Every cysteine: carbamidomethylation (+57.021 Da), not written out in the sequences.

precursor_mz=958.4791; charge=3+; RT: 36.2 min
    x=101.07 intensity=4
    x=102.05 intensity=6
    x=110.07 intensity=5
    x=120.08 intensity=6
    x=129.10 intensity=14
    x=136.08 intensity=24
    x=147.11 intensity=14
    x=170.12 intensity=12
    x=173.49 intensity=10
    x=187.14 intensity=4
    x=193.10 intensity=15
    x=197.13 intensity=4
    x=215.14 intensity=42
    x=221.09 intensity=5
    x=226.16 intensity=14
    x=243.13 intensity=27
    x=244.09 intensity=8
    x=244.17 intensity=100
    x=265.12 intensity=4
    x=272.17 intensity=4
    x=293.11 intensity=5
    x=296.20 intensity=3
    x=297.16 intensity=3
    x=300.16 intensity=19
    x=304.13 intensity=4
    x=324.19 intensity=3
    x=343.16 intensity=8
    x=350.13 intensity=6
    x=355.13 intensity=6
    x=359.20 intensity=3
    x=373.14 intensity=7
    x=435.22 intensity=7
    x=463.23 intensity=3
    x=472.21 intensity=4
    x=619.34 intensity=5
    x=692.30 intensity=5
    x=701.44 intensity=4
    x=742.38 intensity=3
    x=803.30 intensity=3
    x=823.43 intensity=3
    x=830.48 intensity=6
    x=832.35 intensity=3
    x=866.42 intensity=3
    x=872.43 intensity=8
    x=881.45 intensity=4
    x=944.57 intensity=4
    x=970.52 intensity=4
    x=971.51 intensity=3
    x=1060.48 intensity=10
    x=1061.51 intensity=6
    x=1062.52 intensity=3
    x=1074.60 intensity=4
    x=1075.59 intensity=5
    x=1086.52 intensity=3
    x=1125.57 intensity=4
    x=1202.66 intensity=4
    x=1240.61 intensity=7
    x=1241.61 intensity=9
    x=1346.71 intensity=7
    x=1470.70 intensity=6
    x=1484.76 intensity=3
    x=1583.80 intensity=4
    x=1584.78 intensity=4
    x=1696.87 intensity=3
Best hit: IEGYEDQVLITEHGDLGNGK[hydroxyisobutyryl]FLDPK (confidence 30%)
Measured neutral mass: 2872.415 Da
Annotated peaks:
m/z 101.07: immonium Q
m/z 102.05: immonium E
m/z 110.07: immonium H
m/z 120.08: immonium F
m/z 129.10: y1-H2O
m/z 136.08: immonium Y
m/z 147.11: y1
m/z 193.10: GY-CO internal
m/z 215.14: a2
m/z 221.09: GY internal
m/z 226.16: y2-H2O
m/z 243.13: b2
m/z 244.09: DQ internal
m/z 244.17: y2
m/z 265.12: YE-CO internal
m/z 293.11: YE internal
m/z 300.16: b3
m/z 343.16: DQV internal
m/z 350.13: EGY internal
m/z 355.13: EDQ-H2O internal
m/z 359.20: y3
m/z 373.14: EDQ internal
m/z 435.22: a4
m/z 463.23: b4
m/z 619.34: y5
m/z 742.38: y13²⁺
m/z 970.52: y17²⁺
m/z 1346.71: y12
m/z 1584.78: b14

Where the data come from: The sample was prepared from Mus musculus. Enzyme: trypsin. Run on Q Exactive Plus, fragmented with HCD.